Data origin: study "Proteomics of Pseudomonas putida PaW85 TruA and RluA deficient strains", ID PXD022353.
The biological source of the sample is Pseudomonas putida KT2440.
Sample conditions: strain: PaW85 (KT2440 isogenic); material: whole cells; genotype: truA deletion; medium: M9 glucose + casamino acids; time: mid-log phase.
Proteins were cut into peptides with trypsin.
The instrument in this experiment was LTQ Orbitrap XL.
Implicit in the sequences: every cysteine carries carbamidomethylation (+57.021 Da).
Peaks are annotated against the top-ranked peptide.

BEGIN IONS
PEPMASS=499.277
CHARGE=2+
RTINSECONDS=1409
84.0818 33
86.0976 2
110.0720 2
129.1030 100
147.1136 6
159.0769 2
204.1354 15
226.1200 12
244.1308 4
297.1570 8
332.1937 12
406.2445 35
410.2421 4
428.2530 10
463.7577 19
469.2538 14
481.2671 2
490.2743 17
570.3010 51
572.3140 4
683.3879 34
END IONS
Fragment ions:
- immonium K-NH3, 84.0818
- immonium L/I, 86.0976
- immonium H, 110.0720
- y1-H2O, 129.1030
- y1, 147.1136
- a2, 159.0769
- y2, 204.1354
- int DK, 244.1308
- b3-H2O, 297.1570
- y4, 332.1937
- y8++, 406.2445
- b4-H2O, 410.2421
- b4, 428.2530
- y9++, 463.7577
- y5, 469.2538
- precursor-H2O++, 490.2743
- y6, 570.3010
- y7, 683.3879
Proposed peptide: ADKLTHGAGK
Match probability: 0.99
Alternatives: none close
Molecular formula: C42H72N14O14
Monoisotopic mass: 996.5352 Da
Cleavages seen: 8 of 9
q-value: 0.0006
Protein match: Probable GTP-binding protein EngB (engB, Q88RK5)
Species: Pseudomonas putida
Precursor neutral mass: 996.539 Da
Residues the ladder does not order: G7-A8